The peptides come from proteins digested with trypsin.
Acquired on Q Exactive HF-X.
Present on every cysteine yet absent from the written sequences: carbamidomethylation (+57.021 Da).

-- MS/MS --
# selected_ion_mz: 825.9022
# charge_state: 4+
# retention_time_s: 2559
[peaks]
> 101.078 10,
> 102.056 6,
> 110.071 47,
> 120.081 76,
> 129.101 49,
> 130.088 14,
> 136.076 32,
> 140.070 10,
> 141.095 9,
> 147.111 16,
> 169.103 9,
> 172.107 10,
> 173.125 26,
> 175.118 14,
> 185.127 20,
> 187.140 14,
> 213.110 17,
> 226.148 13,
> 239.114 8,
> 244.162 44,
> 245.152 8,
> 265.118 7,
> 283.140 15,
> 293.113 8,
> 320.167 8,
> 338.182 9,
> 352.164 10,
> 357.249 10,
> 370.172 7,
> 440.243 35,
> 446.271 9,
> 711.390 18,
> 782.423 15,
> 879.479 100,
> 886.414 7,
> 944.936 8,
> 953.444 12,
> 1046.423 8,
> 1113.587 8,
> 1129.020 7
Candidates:
1) YEVEHCLDNKVGLNFSPGQSFPASQAHLR, highly likely
Chemical formula: C145H218N42O45S
Calculated mass: 3299.5782 Da
Precursor mass error: +0.5 ppm
Matched intensity: 56%
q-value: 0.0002
Precursor neutral mass: 3299.580 Da
Order not fixed by the main ion series: Y1-E2, V3-D8, N9-S16, P17-Q19, S20-F21, S24-L28
Fragment matches: 175.12 -> y1, 711.39 -> y6, 782.42 -> y7, 879.48 -> y8, 440.24 -> y8^2, 1113.59 -> y10, 293.11 -> b2, 1046.42 -> b8, 953.44 -> b16^2, 944.94 -> b16-NH3^2, 1129.02 -> b20-H2O^2, 265.12 -> a2, 283.14 -> int PGQ, 370.17 -> int SPGQ, 102.06 -> Imm-E, 110.07 -> Imm-H, 120.08 -> Imm-F, 136.08 -> Imm-Y